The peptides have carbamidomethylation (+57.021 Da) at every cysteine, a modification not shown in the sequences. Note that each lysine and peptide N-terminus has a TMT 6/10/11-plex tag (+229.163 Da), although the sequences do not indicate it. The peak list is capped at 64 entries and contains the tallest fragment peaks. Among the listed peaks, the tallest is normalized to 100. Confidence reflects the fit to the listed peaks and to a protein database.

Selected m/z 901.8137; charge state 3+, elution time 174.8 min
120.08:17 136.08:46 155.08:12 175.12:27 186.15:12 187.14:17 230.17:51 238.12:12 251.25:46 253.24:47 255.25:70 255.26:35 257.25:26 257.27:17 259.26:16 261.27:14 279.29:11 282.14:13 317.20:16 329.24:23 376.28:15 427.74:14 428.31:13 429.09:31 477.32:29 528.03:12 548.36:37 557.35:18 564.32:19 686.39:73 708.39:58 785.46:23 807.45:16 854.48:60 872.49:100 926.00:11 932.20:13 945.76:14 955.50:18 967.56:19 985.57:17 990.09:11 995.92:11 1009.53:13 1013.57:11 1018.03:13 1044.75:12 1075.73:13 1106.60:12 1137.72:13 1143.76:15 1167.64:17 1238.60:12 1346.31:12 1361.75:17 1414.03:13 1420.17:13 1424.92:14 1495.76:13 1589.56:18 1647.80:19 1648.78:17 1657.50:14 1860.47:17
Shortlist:
1. VVEEVSLYFGGMGPTTVCATK, 99%
Molecular formula: C115[13C]8H197N25[15N]2O36S2
Monoisotopic mass: 2702.4065 Da
Mass error: +4.7 ppm
Explained intensity: 45%
Bonds covered: 13 of 20
Neutral mass: 2702.419 Da
Order taken from the database: Y8-G13, P14-T16
Matched peaks:
120.08 17 F immonium
136.08 46 Y immonium
155.08 12 internal-GP
175.12 27 ?
186.15 12 ?
187.14 17 ?
230.17 51 intact tag
238.12 12 ?
251.25 46 ?
253.24 47 ?
255.25 70 ?
255.26 35 ?
257.25 26 ?
257.27 17 ?
259.26 16 ?
261.27 14 ?
279.29 11 ?
282.14 13 ?
317.20 16 ?
329.24 23 b(1)
376.28 15 y(1)
427.74 14 ?
428.31 13 b(2)
429.09 31 ?
477.32 29 y(2)
528.03 12 ?
548.36 37 y(3)
557.35 18 b(3)
564.32 19 ?
686.39 73 b(4)
708.39 58 y(4)
785.46 23 b(5)
807.45 16 y(5)
854.48 60 b(6)-H2O
872.49 100 b(6)
926.00 11 ?
932.20 13 ?
945.76 14 ?
955.50 18 ?
967.56 19 b(7)-H2O
985.57 17 b(7)
990.09 11 ?
995.92 11 ?
1009.53 13 y(17)++
1013.57 11 ?
1018.03 13 ?
1044.75 12 ?
1075.73 13 ?
1106.60 12 y(8)
1137.72 13 ?
1143.76 15 ?
1167.64 17 ?
1238.60 12 ?
1346.31 12 ?
1361.75 17 ?
1414.03 13 ?
1420.17 13 ?
1424.92 14 ?
1495.76 13 ?
1589.56 18 ?
1647.80 19 ?
1648.78 17 ?
1657.50 14 ?
1860.47 17 ?

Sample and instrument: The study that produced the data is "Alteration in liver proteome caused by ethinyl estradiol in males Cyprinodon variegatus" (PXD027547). The sample was obtained from Cyprinodon variegatus. The sample: run type: fraction series; material: liver; sex: male; TMT mix: 5 ethinyl estradiol 100 ng/L pools and 5 solvent control (DMSO) pools; time: 7 days exposure. Protease used: trypsin. Measurements were performed with LTQ Orbitrap Elite as the instrument.